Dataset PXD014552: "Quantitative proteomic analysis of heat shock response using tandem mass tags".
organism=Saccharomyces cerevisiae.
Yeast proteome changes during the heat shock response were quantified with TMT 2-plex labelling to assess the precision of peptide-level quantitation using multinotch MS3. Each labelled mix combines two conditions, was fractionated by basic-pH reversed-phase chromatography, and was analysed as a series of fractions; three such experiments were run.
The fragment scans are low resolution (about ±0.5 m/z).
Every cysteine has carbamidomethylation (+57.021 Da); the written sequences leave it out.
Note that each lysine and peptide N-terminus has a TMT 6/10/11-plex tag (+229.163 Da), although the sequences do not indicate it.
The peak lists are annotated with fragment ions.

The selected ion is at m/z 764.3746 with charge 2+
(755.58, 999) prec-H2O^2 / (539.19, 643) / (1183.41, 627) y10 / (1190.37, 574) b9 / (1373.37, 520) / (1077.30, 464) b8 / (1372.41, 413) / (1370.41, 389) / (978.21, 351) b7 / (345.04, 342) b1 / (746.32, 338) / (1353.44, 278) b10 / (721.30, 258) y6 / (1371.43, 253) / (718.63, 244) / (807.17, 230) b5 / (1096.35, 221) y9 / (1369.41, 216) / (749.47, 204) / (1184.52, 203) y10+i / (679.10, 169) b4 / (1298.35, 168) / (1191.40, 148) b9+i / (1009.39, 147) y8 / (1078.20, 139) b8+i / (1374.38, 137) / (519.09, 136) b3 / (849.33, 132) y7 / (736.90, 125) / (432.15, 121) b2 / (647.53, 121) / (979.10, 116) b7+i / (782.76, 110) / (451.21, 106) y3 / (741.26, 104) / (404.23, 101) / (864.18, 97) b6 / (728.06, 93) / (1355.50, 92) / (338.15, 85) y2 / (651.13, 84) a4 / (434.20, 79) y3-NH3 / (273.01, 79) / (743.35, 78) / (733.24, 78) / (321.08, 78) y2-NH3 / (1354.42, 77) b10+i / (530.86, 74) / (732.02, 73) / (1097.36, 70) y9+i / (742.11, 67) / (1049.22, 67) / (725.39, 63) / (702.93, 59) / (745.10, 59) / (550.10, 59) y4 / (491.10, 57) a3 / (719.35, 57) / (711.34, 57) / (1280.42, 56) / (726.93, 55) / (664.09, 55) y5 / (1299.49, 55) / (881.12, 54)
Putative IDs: {"DSSCQGNVIYR": "almost certain, 99%"}
Mods: only the fixed ones
Calculated monoisotopic mass: 1526.7350 Da
Intensity explained: 55%
Cleavages seen: 10 of 10
From protein: Nucleoporin POM152 (POM152, P39685)